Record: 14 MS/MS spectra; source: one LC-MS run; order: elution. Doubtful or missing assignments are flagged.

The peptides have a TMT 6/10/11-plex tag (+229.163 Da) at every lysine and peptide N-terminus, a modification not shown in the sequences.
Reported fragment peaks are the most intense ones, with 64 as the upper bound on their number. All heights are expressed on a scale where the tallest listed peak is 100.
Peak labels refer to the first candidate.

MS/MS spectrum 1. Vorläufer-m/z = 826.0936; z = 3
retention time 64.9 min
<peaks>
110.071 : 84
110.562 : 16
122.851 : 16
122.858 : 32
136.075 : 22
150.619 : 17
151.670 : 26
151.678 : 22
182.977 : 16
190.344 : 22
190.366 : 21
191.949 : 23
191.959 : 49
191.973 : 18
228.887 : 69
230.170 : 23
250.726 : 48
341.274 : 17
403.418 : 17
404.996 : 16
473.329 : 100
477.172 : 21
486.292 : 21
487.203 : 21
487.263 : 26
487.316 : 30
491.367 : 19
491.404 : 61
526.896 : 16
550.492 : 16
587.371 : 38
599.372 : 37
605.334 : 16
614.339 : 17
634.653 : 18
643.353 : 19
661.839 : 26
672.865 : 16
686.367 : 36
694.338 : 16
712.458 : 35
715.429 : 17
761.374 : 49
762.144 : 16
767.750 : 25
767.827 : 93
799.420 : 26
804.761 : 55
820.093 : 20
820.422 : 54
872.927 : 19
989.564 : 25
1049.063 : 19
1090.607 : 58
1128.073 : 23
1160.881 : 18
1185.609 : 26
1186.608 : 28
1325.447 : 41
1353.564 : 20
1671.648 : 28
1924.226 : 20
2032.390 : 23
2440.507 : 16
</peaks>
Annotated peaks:
- 110.07: imm. H
- 136.08: imm. Y
- 230.17: tag ion
- 473.33: y2
- 486.29: b2
- 587.37: y3
- 599.37: b3
- 605.33: b8-H2O++
- 614.34: b8++
- 686.37: b10++
- 712.46: b4
- 715.43: y4
- 804.76: prec-CH4SO+++
- 820.09: prec-H2O+++
- 820.42: prec-NH3+++
- 989.56: b6
- 1090.61: b7
- 1185.61: y9-CH4SO
- 1186.61: y9-CH4SO isotope
Candidate sequences:
1. QQLLNYTHGSM[+15.9949]NEQNPK - 99%
PTMs: oxidation on M11
Theoretical neutral mass: 2475.2582 Da
Cleavages seen: 10 of 16

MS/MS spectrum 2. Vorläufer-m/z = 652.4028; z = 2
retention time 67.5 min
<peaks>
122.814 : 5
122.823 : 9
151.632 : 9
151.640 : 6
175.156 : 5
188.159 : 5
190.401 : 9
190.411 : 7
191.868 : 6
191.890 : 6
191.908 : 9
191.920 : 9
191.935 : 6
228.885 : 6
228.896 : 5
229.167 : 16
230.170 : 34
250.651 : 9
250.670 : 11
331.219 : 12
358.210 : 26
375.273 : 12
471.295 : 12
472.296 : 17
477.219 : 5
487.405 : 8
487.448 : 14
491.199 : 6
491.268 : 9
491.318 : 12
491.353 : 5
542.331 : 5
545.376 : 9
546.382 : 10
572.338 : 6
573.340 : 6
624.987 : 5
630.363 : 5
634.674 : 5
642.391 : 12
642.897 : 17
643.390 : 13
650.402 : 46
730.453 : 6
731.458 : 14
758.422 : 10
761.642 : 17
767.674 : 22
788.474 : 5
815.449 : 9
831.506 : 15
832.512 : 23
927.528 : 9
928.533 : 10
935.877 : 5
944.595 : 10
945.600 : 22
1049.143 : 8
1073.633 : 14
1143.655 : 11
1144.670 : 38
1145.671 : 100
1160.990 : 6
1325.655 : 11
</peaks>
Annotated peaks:
- 230.17: tag ion
- 331.22: a1
- 472.30: b2
- 546.38: y3
- 573.34: b3
- 630.36: b4
- 643.39: prec-H2O++
- 731.46: y5
- 758.42: b5
- 815.45: b6
- 832.51: y6
- 928.53: b7
- 945.60: y7
Candidate sequences:
1. EITGQGLK - 99%
PTMs: only the fixed ones
Theoretical neutral mass: 1302.7913 Da
Cleavages seen: 7 of 7

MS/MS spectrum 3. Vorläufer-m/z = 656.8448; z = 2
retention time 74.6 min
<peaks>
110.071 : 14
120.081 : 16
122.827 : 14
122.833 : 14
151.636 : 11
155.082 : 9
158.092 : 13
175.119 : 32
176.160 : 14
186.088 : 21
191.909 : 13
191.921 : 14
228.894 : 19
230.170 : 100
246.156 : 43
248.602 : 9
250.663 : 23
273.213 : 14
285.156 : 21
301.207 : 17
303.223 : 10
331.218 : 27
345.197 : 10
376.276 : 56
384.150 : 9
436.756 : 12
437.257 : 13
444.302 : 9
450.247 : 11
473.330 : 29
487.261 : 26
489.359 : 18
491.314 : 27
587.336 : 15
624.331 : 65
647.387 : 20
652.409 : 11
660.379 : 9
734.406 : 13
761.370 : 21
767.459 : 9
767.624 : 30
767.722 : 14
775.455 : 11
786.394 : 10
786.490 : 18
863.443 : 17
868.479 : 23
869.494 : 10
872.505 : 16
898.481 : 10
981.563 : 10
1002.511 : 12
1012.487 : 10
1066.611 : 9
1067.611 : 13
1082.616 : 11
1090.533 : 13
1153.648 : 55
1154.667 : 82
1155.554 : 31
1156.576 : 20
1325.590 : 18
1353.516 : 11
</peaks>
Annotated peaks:
- 120.08: imm. F
- 158.09: y1-NH3
- 175.12: y1
- 230.17: tag ion
- 273.21: a1
- 301.21: b1
- 450.25: y3
- 587.34: b4
- 734.41: b5
- 863.44: b6
- 1012.49: y8
Candidate sequences:
1. ATNAFEFQR - 90%
PTMs: only the fixed ones
Theoretical neutral mass: 1311.6774 Da
Cleavages seen: 5 of 8

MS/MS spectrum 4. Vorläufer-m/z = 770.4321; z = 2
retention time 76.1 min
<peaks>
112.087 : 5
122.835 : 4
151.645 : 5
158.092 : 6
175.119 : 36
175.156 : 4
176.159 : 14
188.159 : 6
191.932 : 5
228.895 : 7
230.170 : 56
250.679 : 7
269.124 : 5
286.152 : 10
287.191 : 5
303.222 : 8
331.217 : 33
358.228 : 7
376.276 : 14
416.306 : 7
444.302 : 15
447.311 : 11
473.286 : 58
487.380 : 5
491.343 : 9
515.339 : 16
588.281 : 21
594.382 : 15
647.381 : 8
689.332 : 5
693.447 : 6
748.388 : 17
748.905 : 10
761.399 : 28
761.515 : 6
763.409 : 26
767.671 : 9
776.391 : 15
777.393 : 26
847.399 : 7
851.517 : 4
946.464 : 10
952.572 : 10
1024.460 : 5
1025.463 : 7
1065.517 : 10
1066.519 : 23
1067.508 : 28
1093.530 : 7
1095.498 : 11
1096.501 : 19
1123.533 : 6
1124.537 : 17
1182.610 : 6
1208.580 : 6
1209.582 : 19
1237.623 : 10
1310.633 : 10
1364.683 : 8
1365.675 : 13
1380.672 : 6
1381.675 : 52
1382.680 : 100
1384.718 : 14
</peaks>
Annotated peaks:
- 230.17: tag ion
- 358.23: b1
- 376.28: y1
- 447.31: y2
- 588.28: b3
- 594.38: y3
- 689.33: b4
- 693.45: y4
- 847.40: b6
- 851.52: y6
- 946.46: b7
- 952.57: y7
- 1093.53: b8
- 1182.61: y9
Candidate sequences:
1. QDDTGTVFAK - 90%
PTMs: only the fixed ones
Theoretical neutral mass: 1538.8346 Da
Cleavages seen: 7 of 9

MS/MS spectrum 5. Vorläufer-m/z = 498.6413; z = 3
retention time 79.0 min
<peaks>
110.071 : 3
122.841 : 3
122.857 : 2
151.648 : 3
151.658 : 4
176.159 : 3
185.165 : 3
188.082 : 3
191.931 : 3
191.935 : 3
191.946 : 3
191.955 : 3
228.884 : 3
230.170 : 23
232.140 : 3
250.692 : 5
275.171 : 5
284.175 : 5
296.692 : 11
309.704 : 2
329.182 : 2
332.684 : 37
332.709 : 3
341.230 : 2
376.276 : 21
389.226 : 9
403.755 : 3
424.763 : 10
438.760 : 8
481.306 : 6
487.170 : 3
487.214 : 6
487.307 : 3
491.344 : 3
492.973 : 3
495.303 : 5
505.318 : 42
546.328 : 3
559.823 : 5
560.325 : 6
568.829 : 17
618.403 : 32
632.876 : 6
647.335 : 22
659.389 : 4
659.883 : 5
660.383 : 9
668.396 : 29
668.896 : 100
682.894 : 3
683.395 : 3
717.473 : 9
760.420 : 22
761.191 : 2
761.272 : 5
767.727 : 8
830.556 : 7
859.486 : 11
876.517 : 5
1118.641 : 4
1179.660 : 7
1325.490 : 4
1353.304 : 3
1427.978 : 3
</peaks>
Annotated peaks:
- 230.17: tag ion
- 275.17: b2++
- 309.70: y3++
- 332.68: b3++
- 376.28: y1
- 389.23: b4++
- 438.76: b5++
- 487.31: y2-H2O
- 495.30: b6++
- 505.32: y2
- 559.82: b7++
- 560.33: b7++ isotope
- 618.40: y3
- 647.34: b3-NH3
- 717.47: y4
- 760.42: b4-NH3
- 830.56: y5
- 859.49: b5-NH3
- 876.52: b5
- 1118.64: b7
Candidate sequences:
1. YRDLVIEK - 99%
PTMs: only the fixed ones
Theoretical neutral mass: 1492.9019 Da
Cleavages seen: 6 of 7

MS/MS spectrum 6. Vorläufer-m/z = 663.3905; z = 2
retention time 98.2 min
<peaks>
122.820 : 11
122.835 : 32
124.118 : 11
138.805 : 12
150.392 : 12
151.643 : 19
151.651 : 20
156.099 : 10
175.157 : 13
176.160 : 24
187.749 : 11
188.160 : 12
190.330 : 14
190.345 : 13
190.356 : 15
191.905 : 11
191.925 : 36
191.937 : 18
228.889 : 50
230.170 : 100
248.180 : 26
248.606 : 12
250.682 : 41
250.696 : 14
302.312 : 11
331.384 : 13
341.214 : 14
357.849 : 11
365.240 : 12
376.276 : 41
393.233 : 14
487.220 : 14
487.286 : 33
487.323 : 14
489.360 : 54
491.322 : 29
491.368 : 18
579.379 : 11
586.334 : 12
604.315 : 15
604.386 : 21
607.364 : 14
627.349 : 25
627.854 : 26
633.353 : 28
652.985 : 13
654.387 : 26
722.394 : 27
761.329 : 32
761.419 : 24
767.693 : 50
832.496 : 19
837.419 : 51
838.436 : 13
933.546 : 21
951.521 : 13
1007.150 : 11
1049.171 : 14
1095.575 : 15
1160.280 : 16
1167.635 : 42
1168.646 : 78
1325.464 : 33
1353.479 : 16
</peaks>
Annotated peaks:
- 230.17: tag ion
- 365.24: a1
- 376.28: y1
- 393.23: b1
- 489.36: y2
- 604.39: y3
- 607.36: b3
- 654.39: prec-H2O++
- 722.39: b4
- 832.50: y5
- 837.42: b5
- 933.55: y6
Candidate sequences:
1. YTIDDLK - 99%
PTMs: only the fixed ones
Theoretical neutral mass: 1324.7644 Da
Cleavages seen: 6 of 6

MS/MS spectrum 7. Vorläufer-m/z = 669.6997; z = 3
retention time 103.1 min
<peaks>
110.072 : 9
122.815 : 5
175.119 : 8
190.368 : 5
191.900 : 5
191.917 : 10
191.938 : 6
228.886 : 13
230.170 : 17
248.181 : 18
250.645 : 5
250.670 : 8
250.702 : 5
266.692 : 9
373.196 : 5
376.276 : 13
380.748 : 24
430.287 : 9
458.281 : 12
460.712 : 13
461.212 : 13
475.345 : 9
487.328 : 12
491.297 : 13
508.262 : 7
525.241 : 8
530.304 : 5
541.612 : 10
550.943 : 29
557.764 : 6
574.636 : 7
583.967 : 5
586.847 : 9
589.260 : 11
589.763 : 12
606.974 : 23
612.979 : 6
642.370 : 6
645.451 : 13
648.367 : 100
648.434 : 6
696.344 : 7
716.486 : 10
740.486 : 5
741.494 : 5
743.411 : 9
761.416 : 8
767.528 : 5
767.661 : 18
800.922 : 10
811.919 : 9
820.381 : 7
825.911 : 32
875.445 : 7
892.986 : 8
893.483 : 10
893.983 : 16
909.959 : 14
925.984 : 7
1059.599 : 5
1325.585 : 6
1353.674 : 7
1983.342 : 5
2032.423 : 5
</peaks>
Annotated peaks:
- 175.12: y1
- 230.17: tag ion
- 266.69: y2++
- 380.75: y4++
- 430.29: a2
- 458.28: b2
- 530.30: y7++
- 586.85: y8++
- 642.37: b4-CH4SO
- 648.37: prec-CH4SO+++
- 1059.60: y7
Candidate sequences:
1. IDM[+15.9949]TELPSDVEKR - 80%
2. DHGSFM[+15.9949]AGEIAGLVK selected as M+1 - 5%
Different peptides fit this precursor.

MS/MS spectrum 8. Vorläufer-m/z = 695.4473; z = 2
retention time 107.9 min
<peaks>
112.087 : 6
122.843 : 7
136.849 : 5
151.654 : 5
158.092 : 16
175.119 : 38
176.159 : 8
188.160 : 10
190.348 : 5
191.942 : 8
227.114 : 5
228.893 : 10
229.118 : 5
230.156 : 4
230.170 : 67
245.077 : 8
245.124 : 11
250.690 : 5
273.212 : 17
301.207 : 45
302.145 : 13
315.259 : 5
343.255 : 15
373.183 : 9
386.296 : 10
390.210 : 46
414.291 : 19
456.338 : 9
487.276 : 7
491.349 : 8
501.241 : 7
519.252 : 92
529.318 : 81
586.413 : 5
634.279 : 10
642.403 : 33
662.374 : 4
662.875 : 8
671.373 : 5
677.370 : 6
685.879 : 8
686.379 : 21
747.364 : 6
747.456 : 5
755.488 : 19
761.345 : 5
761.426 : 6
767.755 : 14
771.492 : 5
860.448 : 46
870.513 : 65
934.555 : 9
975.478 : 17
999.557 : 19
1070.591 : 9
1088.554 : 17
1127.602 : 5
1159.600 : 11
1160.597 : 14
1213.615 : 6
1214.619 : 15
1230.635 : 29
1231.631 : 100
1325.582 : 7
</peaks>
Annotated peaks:
- 230.17: tag ion
- 315.26: a1
- 343.26: b1
- 456.34: b2
- 586.41: y3
- 747.46: b4
- 771.49: y5
- 934.56: y6
Candidate sequences:
1. LIYQGPLK - 90%
PTMs: only the fixed ones
Theoretical neutral mass: 1388.8797 Da
Cleavages seen: 5 of 7
Probable second peptide in the scan: AIDLLDEAGSR (2+, m/z 694.88): y1 175.12, y4 390.21, b2 414.29, y5 519.25, b3 529.32, y6 634.28, b4 642.40, y7 747.36, b5 755.49, y8 860.45, b6 870.51, y9 975.48, b7 999.56, b8 1070.59, y10 1088.55

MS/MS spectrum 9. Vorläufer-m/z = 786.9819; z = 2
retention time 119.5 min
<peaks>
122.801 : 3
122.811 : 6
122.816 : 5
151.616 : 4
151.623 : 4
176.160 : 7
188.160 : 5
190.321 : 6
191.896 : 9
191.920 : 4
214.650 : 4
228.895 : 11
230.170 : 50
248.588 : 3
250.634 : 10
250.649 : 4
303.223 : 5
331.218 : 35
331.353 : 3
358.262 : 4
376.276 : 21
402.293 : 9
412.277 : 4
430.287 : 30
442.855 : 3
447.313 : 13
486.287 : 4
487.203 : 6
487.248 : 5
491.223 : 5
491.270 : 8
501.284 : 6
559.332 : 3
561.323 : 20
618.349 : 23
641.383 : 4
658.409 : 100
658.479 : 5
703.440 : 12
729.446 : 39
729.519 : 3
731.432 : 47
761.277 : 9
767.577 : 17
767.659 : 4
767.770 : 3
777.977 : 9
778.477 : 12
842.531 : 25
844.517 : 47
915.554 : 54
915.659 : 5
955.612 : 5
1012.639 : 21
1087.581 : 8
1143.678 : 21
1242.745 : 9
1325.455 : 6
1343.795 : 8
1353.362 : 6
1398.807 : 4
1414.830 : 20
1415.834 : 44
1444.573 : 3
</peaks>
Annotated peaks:
- 230.17: tag ion
- 303.22: a1
- 331.22: b1
- 376.28: y1
- 402.29: a2
- 412.28: b2-H2O
- 430.29: b2
- 447.31: y2
- 561.32: b3
- 618.35: b4
- 641.38: y4-NH3
- 658.41: y4
- 703.44: a5
- 729.45: y5
- 731.43: b5
- 777.98: prec-H2O++
- 778.48: prec-H2O++ isotope
- 842.53: y6
- 844.52: b6
- 915.55: b7
- 955.61: y7
- 1012.64: y8
- 1143.68: y9
- 1242.75: y10
Candidate sequences:
1. TVMGLLAPNAK - 99%
PTMs: only the fixed ones
Theoretical neutral mass: 1571.9475 Da
Cleavages seen: 9 of 10

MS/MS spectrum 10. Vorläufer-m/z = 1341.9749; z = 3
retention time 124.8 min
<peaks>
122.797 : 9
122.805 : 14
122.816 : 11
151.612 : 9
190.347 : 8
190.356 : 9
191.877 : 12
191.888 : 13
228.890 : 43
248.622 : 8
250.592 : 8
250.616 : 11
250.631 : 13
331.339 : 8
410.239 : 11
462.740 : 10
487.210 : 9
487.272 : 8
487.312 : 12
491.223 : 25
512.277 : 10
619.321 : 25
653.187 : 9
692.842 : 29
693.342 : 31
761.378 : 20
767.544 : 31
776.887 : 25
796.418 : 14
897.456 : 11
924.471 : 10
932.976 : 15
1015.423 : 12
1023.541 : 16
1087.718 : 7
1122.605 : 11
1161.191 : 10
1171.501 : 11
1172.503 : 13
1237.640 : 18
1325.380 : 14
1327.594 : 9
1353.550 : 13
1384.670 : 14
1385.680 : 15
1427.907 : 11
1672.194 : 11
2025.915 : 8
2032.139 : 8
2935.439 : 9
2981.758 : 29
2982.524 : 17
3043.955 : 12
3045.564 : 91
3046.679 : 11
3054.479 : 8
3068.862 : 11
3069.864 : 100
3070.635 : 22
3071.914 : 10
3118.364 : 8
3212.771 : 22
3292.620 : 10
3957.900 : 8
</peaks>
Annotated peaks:
- 410.24: PALQ internal
- 462.74: b6++
- 512.28: b7++
- 619.32: b9++
- 692.84: b10++
- 693.34: b10++ isotope
- 776.89: b12++
- 796.42: b5
- 897.46: b14++
- 924.47: b6
- 932.98: b15++
- 1015.42: y8
- 1023.54: b7
- 1122.61: b8
- 1171.50: y10
- 1172.50: y10 isotope
- 1237.64: b9
- 1327.59: y12
- 1384.67: b10
- 1385.68: b10 isotope
Candidate sequences:
1. NLHSDQVVDM[+15.9949]PALQAAGALGFSNDGVGVQDADTM[+15.9949]YR - 90%
PTMs: oxidation on M10 and oxidation on M34
Theoretical neutral mass: 4022.8941 Da
Cleavages seen: 12 of 35

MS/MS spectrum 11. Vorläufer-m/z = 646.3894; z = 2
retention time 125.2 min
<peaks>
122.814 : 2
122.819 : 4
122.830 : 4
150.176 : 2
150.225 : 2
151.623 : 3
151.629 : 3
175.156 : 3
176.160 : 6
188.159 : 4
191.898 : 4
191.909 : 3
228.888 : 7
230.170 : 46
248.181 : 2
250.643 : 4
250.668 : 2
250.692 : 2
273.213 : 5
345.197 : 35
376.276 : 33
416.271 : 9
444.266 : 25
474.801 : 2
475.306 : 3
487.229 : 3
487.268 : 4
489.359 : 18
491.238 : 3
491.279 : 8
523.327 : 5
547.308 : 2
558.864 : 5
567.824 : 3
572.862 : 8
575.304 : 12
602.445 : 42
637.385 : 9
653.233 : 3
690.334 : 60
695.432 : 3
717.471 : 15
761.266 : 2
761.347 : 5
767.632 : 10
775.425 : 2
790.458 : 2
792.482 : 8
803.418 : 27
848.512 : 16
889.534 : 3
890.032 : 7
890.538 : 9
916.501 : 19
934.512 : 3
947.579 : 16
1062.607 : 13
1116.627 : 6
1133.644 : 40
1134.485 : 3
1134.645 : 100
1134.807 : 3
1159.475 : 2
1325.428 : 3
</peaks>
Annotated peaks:
- 230.17: tag ion
- 345.20: b1
- 376.28: y1
- 416.27: a2
- 444.27: b2
- 489.36: y2
- 547.31: a3
- 575.30: b3
- 602.45: y3
- 637.39: prec-H2O++
- 690.33: b4
- 717.47: y4
- 775.43: a5
- 803.42: b5
- 848.51: y5
- 916.50: b6
- 947.58: y6
Candidate sequences:
1. DVMDILK - 99%
PTMs: only the fixed ones
Theoretical neutral mass: 1290.7623 Da
Cleavages seen: 6 of 6

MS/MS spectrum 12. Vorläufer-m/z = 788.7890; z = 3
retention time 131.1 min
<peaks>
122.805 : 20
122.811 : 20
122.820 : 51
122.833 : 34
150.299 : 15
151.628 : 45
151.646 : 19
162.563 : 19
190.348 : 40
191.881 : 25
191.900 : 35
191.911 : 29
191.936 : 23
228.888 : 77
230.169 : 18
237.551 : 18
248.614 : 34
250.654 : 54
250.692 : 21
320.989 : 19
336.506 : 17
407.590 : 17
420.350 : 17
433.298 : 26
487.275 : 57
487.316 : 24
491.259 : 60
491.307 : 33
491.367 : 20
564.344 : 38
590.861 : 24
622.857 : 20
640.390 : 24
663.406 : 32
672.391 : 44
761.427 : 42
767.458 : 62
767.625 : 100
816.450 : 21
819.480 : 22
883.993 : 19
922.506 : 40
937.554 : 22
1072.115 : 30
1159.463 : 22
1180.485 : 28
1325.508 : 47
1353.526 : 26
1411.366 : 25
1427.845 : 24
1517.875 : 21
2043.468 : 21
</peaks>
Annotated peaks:
- 230.17: tag ion
- 433.30: y2
- 564.34: y3
- 622.86: b7++
- 663.41: y4
- 672.39: b8++
- 767.46: prec-CH4SO+++
- 922.51: y7
Candidate sequences:
1. M[+15.9949]DKPQIGVVGMAVMGK - 90%
PTMs: oxidation on M1
Theoretical neutral mass: 2363.3348 Da
Cleavages seen: 6 of 15

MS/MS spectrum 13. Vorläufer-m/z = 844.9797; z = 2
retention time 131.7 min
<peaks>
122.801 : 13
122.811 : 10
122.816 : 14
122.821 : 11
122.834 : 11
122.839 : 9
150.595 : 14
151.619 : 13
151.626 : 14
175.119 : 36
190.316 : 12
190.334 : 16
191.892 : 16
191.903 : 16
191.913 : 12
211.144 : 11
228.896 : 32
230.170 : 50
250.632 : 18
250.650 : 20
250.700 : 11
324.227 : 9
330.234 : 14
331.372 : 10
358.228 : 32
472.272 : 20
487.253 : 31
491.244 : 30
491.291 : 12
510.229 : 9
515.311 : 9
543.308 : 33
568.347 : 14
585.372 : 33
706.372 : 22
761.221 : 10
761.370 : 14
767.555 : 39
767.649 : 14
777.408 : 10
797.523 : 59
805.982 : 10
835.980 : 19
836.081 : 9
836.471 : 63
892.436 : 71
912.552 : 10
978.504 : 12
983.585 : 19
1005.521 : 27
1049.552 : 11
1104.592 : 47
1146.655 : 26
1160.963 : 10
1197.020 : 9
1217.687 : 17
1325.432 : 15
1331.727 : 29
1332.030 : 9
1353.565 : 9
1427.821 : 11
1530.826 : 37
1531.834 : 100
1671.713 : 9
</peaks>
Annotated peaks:
- 175.12: y1
- 211.14: PL internal
- 230.17: tag ion
- 324.23: PLL internal
- 330.23: a1
- 358.23: b1
- 472.27: b2
- 515.31: a3
- 543.31: b3
- 568.35: y5-NH3
- 585.37: y5
- 706.37: b4
- 777.41: b5
- 797.52: y7
- 835.98: prec-H2O++
- 836.47: prec-NH3++
- 892.44: b6
- 912.55: y8
- 983.59: y9
- 1005.52: b7
- 1104.59: b8
- 1146.66: y10
- 1217.69: y11
- 1331.73: y12
- 1427.82: b11
Candidate sequences:
1. QNAYADIVPLLSR - 99%
PTMs: only the fixed ones
Theoretical neutral mass: 1687.9460 Da
Cleavages seen: 10 of 12

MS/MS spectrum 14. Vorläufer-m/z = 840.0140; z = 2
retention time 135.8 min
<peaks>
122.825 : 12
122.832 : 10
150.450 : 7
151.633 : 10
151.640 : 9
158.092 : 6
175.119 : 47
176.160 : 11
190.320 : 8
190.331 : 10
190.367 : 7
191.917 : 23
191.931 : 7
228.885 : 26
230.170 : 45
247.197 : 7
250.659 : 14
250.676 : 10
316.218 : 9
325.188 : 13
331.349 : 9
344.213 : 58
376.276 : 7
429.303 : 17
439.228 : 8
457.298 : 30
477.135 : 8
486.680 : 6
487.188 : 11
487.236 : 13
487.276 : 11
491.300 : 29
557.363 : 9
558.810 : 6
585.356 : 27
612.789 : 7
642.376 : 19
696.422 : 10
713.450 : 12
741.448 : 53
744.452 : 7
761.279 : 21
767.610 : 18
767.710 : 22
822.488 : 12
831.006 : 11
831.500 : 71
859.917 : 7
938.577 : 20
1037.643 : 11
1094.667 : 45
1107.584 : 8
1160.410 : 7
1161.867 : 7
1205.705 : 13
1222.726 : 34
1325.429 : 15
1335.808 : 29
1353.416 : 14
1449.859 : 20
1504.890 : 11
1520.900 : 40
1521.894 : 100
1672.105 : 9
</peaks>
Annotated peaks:
- 158.09: y1-NH3
- 175.12: y1
- 230.17: tag ion
- 316.22: a1
- 325.19: PLN internal
- 344.21: b1
- 429.30: a2
- 439.23: PLNN internal
- 457.30: b2
- 557.36: a3
- 585.36: b3
- 642.38: b4
- 713.45: a5
- 741.45: b5
- 831.01: prec-H2O++
- 831.50: prec-NH3++
- 938.58: y8
- 1037.64: y9
- 1094.67: y10
- 1205.71: y11-NH3
- 1222.73: y11
- 1335.81: y12
- 1504.89: b12
Candidate sequences:
1. NLQGVVPLNNLLR - 99%
PTMs: only the fixed ones
Theoretical neutral mass: 1678.0093 Da
Cleavages seen: 6 of 12

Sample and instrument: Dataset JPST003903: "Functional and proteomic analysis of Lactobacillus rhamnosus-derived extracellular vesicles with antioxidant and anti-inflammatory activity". The sample was sourced from Lacticaseibacillus rhamnosus. Recorded for this sample: strain: BS-Pro-8 (KCTC 15876BP); material: bacterial vesicles (extracellular vesicles and cell-derived vesicles, pooled); method: TMT 6-plex, nano-LC C18, Orbitrap Exploris 480; tmt channels: extracellular vesicles and cell-derived vesicles. Proteolysis was carried out with trypsin. Frag. method: HCD.